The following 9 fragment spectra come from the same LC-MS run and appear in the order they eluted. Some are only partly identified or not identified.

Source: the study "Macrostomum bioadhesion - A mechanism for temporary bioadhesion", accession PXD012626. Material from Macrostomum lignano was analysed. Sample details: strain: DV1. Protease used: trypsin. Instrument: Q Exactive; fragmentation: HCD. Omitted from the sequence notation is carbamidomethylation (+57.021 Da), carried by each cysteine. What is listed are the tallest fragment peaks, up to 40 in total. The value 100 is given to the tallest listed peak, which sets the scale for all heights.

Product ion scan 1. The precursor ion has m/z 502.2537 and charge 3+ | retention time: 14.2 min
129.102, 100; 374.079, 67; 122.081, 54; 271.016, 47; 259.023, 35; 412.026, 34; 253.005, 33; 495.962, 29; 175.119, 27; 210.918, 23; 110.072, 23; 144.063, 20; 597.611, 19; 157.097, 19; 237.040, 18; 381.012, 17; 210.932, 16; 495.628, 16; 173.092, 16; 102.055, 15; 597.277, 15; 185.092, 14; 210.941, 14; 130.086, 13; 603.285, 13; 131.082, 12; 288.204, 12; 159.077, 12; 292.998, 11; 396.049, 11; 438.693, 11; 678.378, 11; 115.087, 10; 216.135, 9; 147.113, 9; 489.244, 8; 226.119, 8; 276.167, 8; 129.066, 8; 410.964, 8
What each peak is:
y1+: 175.119
a2+: 173.092
immonium E: 102.055
y5+: 603.285
y4+: 489.244
Top candidate: AEDKSEKLNEANR at M+1
Confidence: moderate, 65%
Alternative assignments: none close

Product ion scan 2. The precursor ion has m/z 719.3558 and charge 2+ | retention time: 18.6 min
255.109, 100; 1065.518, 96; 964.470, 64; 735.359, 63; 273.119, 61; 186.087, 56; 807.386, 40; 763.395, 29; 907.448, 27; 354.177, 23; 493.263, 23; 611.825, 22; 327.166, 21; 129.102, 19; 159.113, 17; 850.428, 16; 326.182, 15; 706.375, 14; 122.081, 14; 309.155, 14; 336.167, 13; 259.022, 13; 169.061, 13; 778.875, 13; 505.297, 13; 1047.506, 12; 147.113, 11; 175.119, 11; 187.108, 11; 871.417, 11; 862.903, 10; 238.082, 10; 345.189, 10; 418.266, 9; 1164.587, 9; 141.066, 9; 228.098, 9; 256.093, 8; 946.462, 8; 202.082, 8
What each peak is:
b3-H2O+: 255.109
y13+: 1065.518
y12+: 964.470
b3+: 273.119
b2+: 186.087
y9+: 763.395
y11+: 907.448
b4-H2O+: 354.177
y1-H2O+: 129.102
internal SV-CO: 159.113
y10+: 850.428
y8+: 706.375
b2-NH3+: 169.061
y5+: 505.297
y13-H2O+: 1047.506
y1+: 147.113
internal SV: 187.108
y4+: 418.266
y14+: 1164.587
b3-NH3+: 256.093
y12-H2O+: 946.462
internal NS: 202.082
Top candidate: ANSVTGGSGGGSSGTIK at M+1
Confidence: very strong, 99%
Alternative assignments: none close
Share of listed intensity explained: 66%

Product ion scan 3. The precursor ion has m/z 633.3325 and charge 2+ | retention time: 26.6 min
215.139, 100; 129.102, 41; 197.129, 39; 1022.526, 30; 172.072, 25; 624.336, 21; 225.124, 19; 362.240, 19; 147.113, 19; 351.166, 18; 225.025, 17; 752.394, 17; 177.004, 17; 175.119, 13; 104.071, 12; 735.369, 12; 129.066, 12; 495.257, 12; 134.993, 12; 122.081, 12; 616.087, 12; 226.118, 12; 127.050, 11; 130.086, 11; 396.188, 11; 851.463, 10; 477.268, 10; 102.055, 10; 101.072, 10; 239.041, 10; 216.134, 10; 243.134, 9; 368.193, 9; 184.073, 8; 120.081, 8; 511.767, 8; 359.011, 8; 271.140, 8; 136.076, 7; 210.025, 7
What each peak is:
a2+: 215.139
y1-H2O+: 129.102
y9+: 1022.526
internal GN: 172.072
y5+: 624.336
b2-H2O+: 225.124
y3+: 362.240
y1+: 147.113
y6+: 752.394
y6-NH3+: 735.369
b5-H2O+: 495.257
y1-NH3+: 130.086
b4-H2O+: 396.188
y7+: 851.463
y4+: 477.268
a1+: 102.055
immonium Q: 101.072
internal SK: 216.134
b2+: 243.134
immonium F: 120.081
y9++: 511.767
internal GNV: 271.140
Top candidate: EIGNVQFDSKK at M+1
Confidence: very strong, 99%
Alternative assignments: none close
Share of listed intensity explained: 64%

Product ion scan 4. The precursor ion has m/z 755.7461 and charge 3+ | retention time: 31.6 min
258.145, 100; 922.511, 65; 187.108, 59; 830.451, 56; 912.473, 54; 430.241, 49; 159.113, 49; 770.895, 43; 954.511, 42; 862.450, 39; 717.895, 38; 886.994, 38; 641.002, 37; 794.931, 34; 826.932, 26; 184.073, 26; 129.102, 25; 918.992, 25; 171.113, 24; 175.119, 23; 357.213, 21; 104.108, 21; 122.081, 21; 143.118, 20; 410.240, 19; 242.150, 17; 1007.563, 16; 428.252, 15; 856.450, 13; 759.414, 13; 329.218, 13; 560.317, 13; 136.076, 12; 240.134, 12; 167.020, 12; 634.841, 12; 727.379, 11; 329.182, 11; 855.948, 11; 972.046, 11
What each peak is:
b3+: 258.145
y19-CH4SO++: 922.511
b2+: 187.108
b9+: 830.451
y4+: 430.241
a2+: 159.113
y19++: 954.511
y17++: 862.450
y14++: 717.895
y18-CH4SO++: 886.994
y16-CH4SO++: 794.931
y16++: 826.932
y18++: 918.992
internal VA: 171.113
y1+: 175.119
b4+: 357.213
internal VA-CO: 143.118
b5-H2O+: 410.240
internal AVA: 242.150
b5+: 428.252
a4+: 329.218
b3-H2O+: 240.134
Top candidate: SVAVALAAM[+15.9949]PLKPRPSGGDSAPR at M+1
Confidence: strong, 90%
Alternative assignments: none close
Share of listed intensity explained: 68%

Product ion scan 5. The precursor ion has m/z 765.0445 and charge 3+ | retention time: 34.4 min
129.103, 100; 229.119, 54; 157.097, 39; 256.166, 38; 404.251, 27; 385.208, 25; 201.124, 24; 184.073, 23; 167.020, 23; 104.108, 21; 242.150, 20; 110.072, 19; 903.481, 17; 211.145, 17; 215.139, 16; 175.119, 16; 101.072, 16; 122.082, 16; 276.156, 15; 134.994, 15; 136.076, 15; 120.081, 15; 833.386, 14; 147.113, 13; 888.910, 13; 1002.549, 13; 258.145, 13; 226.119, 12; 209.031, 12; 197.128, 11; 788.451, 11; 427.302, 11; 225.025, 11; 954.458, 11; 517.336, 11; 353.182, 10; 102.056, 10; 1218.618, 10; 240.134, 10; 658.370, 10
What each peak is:
a2+: 129.103
internal VE: 229.119
b2+: 157.097
b3+: 256.166
y3+: 404.251
b4+: 385.208
internal VE-CO: 201.124
internal IQ: 242.150
y8+: 903.481
immonium Q: 101.072
y2+: 276.156
y15++: 833.386
y1+: 147.113
y16-NH3++: 888.910
y9+: 1002.549
y2-H2O+: 258.145
y7+: 788.451
y4+: 517.336
immonium E: 102.056
y11+: 1218.618
Top candidate: GVVEIQANDM[+15.9949]SEVDEAAIKEK at M+2
Confidence: very strong, 98%
Alternative assignments: none close
Share of listed intensity explained: 62%

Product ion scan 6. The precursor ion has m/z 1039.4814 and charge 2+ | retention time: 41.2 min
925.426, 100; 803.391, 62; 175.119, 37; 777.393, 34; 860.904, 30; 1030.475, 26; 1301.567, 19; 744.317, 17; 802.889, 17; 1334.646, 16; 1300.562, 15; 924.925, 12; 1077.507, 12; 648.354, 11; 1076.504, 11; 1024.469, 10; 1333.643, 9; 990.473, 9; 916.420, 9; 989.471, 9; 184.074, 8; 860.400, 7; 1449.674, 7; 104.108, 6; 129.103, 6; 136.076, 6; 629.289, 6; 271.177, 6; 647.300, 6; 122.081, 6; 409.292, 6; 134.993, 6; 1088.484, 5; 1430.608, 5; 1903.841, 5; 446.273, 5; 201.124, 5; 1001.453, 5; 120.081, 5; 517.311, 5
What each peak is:
y17++ isotope: 925.426
y15++ isotope: 803.391
y1+: 175.119
y7+: 777.393
y16++ isotope: 860.904
prec-NH3++: 1030.475
b12+ isotope: 1301.567
b6+: 744.317
y15++: 802.889
y13+ isotope: 1334.646
b12+: 1300.562
y17++: 924.925
y10+ isotope: 1077.507
y6+: 648.354
y10+: 1076.504
y13+: 1333.643
y9+ isotope: 990.473
y9+: 989.471
y16++: 860.400
b5+: 629.289
y2-NH3+: 271.177
b10+: 1088.484
y4+: 446.273
a2+: 201.124
b9+: 1001.453
y5+: 517.311
Top candidate: LDEDRDGSISPDEMASALR at M+1
Confidence: very strong, 99%
Alternative assignments: none close
Share of listed intensity explained: 85%

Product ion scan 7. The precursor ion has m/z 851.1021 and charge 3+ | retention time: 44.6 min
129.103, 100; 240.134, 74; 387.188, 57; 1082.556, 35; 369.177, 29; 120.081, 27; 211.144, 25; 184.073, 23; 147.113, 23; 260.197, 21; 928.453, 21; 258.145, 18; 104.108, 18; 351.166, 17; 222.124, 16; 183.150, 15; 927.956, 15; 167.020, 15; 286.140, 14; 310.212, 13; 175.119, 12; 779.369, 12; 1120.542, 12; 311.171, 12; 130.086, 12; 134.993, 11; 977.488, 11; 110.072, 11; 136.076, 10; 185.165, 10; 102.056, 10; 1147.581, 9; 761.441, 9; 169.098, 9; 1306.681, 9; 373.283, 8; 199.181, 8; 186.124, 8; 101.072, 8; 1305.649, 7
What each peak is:
y1-H2O+: 129.103
b2-H2O+: 240.134
b3+: 387.188
y20++: 1082.556
b3-H2O+: 369.177
immonium F: 120.081
internal PL: 211.144
y1+: 147.113
y2+: 260.197
y17++ isotope: 928.453
b2+: 258.145
internal PL-CO: 183.150
y17++: 927.956
internal PLV: 310.212
y10+: 1120.542
y1-NH3+: 130.086
y18++: 977.488
a1+: 102.056
y7+: 761.441
y3+: 373.283
internal GK: 186.124
y12+: 1305.649
Top candidate: EKEPLVSSIDFGKDEDSTEALIK at M+1
Confidence: strong, 90%
Alternative assignments: none close
Share of listed intensity explained: 71%

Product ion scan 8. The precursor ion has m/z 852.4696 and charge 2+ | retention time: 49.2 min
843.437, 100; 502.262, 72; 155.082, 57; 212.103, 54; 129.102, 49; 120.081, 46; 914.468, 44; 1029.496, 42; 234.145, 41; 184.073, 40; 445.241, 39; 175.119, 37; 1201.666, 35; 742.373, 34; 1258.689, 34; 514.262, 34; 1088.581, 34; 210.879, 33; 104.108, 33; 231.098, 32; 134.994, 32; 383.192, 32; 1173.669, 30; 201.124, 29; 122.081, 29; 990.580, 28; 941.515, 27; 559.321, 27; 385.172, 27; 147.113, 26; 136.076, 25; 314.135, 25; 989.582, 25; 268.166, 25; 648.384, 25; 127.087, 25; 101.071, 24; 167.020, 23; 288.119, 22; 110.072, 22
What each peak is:
y5+: 502.262
y1-H2O+: 129.102
immonium F: 120.081
y2+: 234.145
y4+: 445.241
b6+: 742.373
b4+: 514.262
y1+: 147.113
internal LGP: 268.166
Top candidate: RLEDLDVVFLGPNSK at M+2
Confidence: moderate, 80%
Alternative assignments: none close

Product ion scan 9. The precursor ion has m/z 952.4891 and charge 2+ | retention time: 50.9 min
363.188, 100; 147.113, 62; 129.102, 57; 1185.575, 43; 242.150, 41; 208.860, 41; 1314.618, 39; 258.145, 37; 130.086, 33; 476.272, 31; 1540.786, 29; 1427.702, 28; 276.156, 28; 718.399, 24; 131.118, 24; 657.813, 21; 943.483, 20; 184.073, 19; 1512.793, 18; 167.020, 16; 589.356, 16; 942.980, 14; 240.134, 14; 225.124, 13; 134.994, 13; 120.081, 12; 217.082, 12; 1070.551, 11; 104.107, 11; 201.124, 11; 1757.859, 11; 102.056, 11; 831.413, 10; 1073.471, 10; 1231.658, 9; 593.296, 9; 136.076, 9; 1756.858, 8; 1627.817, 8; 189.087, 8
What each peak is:
y3+: 363.188
y1+: 147.113
y1-H2O+: 129.102
b10+: 1185.575
b2+: 242.150
b11+: 1314.618
y2-H2O+: 258.145
y1-NH3+: 130.086
y4+: 476.272
b13+: 1540.786
b12+: 1427.702
y2+: 276.156
y6+: 718.399
b11++: 657.813
prec-NH3++: 943.483
a13+: 1512.793
y5+: 589.356
prec-H2O++: 942.980
b2-NH3+: 225.124
internal SE: 217.082
b9+: 1070.551
internal LS: 201.124
b15+ isotope: 1757.859
immonium E: 102.056
y14++: 831.413
y10+: 1231.658
b10++: 593.296
b15+: 1756.858
b14+: 1627.817
internal SE-CO: 189.087
Top candidate: LQSEVDRLEDELLSEK at M+1
Confidence: very strong, 99%
Alternative assignments: none close
Share of listed intensity explained: 82%